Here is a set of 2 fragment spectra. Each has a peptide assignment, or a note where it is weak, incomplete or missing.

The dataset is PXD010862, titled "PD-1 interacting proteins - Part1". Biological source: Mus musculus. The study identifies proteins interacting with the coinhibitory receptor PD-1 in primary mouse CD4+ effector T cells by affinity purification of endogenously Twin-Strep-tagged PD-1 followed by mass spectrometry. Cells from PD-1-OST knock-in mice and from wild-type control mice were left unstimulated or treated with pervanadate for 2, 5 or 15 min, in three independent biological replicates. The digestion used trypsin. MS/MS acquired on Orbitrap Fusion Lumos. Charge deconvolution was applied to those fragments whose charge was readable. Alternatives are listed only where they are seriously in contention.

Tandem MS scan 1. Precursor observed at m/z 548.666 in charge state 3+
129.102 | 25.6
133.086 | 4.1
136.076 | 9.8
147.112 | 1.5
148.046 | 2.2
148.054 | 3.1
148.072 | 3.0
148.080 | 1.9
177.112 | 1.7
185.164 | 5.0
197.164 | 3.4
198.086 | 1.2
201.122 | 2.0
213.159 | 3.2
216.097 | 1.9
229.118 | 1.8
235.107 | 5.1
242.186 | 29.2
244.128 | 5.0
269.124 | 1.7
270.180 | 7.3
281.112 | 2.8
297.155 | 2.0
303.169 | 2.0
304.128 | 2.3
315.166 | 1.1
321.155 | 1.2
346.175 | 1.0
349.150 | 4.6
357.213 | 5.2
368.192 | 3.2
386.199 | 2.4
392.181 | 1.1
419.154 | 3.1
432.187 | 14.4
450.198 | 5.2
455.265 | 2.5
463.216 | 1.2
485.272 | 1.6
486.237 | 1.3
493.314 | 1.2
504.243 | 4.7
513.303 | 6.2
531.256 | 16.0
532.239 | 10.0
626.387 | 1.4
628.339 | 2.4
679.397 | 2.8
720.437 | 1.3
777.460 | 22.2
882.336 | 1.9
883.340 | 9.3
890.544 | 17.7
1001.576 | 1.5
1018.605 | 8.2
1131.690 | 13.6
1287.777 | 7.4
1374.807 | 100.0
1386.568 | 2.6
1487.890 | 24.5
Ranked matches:
1. [Carbamidomethyl]-VISGVLQLGNIAFKK	likely, 80%
Peak identities:
y13 1374.807
a2 242.186
a1 129.102
y14 1487.890
y7 777.460
y8 890.544
y10 1131.690
y9 1018.605
y12 1287.777
b2 270.180
b5 513.303
b3 357.213
int(VL-CO) 185.164
int(SGV) 244.128
int(VL) 213.159
y13-NH3++ 679.397
int(IS) 201.122
y1 147.112
y9-NH3 1001.576
b6 626.387
y6 720.437
y4 493.314

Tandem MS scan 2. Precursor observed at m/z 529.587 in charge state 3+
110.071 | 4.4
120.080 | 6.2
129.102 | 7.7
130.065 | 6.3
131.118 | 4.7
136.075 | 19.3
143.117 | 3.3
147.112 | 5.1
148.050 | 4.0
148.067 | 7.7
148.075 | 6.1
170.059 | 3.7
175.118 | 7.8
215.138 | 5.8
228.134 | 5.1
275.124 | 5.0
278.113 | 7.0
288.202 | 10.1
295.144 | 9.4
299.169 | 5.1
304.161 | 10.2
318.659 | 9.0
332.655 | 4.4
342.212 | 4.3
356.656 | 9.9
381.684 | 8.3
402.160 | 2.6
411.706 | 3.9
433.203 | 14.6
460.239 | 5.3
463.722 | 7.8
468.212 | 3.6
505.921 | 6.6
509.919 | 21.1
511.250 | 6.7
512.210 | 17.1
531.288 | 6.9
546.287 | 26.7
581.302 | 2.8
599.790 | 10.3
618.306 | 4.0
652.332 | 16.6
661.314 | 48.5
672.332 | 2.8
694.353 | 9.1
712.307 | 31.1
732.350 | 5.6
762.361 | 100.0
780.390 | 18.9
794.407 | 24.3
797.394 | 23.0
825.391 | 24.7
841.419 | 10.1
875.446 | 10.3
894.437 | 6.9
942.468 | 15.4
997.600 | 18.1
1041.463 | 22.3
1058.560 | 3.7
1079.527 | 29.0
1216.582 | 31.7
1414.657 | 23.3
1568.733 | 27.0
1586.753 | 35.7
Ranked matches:
1. N[Deamidated]KHEAMITDLEER	probable, 90%
Modifications: deamidation on N1; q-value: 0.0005; Residues the ladder does not order: N1-M6
Peak identities:
y6 762.361
y5 661.314
precursor 1586.753
b6 712.307
y4 546.287
b7 825.391
a7 797.394
b9 1041.463
y3 433.203
y7 875.446
y2 304.161
b6++ 356.656
y6++ 381.684
b8++ 463.722
y1 175.118
imm(H) 110.071